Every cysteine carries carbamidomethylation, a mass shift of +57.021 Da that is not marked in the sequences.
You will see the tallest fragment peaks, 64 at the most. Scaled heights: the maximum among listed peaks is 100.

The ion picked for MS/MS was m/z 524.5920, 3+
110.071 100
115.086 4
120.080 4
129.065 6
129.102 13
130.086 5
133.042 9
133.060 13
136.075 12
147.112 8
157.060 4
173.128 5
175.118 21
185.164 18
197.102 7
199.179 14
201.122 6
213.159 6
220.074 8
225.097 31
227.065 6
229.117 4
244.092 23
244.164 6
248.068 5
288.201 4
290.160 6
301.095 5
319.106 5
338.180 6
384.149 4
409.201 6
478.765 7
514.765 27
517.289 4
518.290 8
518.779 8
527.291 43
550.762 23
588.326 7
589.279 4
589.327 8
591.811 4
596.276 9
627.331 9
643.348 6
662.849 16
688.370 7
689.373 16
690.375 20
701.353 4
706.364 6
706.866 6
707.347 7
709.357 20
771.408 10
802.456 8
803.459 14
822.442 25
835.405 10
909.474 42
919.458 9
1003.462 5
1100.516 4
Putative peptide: CSAAEPPGLETQRR
Probability correct: 99%
Modified residues: only the fixed ones; Chemical formula: C63H106N22O23S; Residues the ladder does not order: P7-G8, L9-R13
Identified fragments: a1 133.042; y1 175.118; a2 220.074; b2 248.068; b3-H2O 301.095; b3 319.106; y8++ 478.765; y9-H2O++ 518.290; y9-NH3++ 518.779; y9++ 527.291; y10++ 591.811; y11++ 627.331; y12++ 662.849; y13++ 706.364; y13++ 13C 706.866; y6 802.456

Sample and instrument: Source organism: Sparus aurata. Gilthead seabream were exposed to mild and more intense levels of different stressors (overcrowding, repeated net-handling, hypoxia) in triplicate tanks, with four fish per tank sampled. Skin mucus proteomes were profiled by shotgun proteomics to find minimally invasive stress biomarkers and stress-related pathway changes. Digested with trypsin. MS used: Q Exactive.